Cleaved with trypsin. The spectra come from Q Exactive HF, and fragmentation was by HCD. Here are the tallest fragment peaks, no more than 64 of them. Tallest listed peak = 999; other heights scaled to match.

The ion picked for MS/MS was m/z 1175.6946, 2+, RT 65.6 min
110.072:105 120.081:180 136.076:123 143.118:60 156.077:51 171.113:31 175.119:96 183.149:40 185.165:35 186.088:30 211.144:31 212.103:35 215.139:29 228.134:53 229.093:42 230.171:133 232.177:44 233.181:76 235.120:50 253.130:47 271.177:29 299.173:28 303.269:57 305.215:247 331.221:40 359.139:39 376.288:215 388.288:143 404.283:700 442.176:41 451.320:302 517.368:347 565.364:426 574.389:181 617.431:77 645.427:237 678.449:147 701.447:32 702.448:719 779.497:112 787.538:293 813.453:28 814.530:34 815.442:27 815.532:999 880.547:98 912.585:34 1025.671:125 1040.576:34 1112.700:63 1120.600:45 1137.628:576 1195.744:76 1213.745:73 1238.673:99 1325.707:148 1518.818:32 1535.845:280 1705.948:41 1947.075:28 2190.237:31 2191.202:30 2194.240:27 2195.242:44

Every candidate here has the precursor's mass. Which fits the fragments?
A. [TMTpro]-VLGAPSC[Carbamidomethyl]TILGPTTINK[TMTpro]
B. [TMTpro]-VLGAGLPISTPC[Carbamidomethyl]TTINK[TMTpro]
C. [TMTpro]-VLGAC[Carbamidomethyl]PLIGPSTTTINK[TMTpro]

B, which is [TMTpro]-VLGAGLPISTPC[Carbamidomethyl]TTINK[TMTpro]. b and y ions that find a matching peak: 11 for A, 21 for B and 11 for C.

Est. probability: 99%
What each peak is:
| m/z | ion |
|---|---|
| 143.118 | LG-CO internal |
| 171.113 | LG internal |
| 183.149 | LP-CO internal |
| 186.088 | GAG internal |
| 211.144 | LP internal |
| 215.139 | TI internal |
| 228.134 | IN internal |
| 299.173 | LGAG internal |
| 305.215 | cleaved tag |
| 359.139 | TPC[Carbamidomethyl] internal |
| 376.288 | a1 |
| 404.283 | b1 |
| 451.320 | y1 |
| 517.368 | b2 |
| 565.364 | y2 |
| 574.389 | b3 |
| 617.431 | a4 |
| 645.427 | b4 |
| 678.449 | y3 |
| 702.448 | b5 |
| 779.497 | y4 |
| 787.538 | a6 |
| 815.532 | b6 |
| 880.547 | y5 |
| 912.585 | b7 |
| 1025.671 | b8 |
| 1040.576 | y6 |
| 1112.700 | b9 |
| 1120.600 | y7-NH3 |
| 1137.628 | y7 |
| 1195.744 | b10-H2O |
| 1213.745 | b10 |
| 1238.673 | y8 |
| 1325.707 | y9 |
| 1518.818 | y11-NH3 |
| 1535.845 | y11 |
| 1705.948 | y13 |